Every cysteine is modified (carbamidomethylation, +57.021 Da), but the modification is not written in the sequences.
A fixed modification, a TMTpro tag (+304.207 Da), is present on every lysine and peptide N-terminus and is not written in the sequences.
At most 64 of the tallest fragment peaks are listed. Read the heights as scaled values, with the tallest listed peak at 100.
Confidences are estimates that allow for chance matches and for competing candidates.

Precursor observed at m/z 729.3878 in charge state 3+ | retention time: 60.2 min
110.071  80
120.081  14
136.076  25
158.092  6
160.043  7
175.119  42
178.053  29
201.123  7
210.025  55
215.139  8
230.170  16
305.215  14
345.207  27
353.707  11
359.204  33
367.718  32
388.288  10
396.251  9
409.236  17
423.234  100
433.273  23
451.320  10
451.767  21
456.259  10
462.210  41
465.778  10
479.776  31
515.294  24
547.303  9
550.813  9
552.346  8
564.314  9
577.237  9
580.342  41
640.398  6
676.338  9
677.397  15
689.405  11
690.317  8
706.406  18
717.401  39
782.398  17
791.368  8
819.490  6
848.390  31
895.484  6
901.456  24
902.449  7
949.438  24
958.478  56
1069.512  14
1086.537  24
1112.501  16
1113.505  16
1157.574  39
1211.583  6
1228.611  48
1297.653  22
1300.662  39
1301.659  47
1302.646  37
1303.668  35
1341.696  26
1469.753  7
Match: QFHQLAAQGPQECLVR
Estimated confidence: 0.99
Mods: only the fixed ones
Calculated mass: 2185.1387 Da
Mass error: +1.3 ppm
Intensity explained: 50%
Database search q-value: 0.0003
Source protein: Dysferlin (Dysf, Q9ESD7)
Location: 1576-1591
Species: Mus musculus
Measured neutral mass: 2185.142 Da
Fragment annotation: y_1 = 175.119, y_4 = 547.303, y_7 = 901.456, y_8 = 958.478, y_9 = 1086.537, y_10 = 1157.574, y_11 = 1228.611, y_12 = 1341.696, y_13 = 1469.753, b_1 = 433.273, b_2 = 580.342, b_3 = 717.401, b_3^2 = 359.204, b_4^2 = 423.234, b_5^2 = 479.776, b_6^2 = 515.294, b_7^2 = 550.813, y_1-NH3 = 158.092, y_9-NH3 = 1069.512, y_11-NH3 = 1211.583, a_2 = 552.346, a_3 = 689.405, imm(H) = 110.071, imm(F) = 120.081, tag ion = 305.215

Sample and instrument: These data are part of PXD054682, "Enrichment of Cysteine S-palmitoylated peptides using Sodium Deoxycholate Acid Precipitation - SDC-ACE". The study's record names Acyrthosiphon pisum and Mus musculus. Proteolysis was carried out with trypsin. The method of fragmentation was HCD.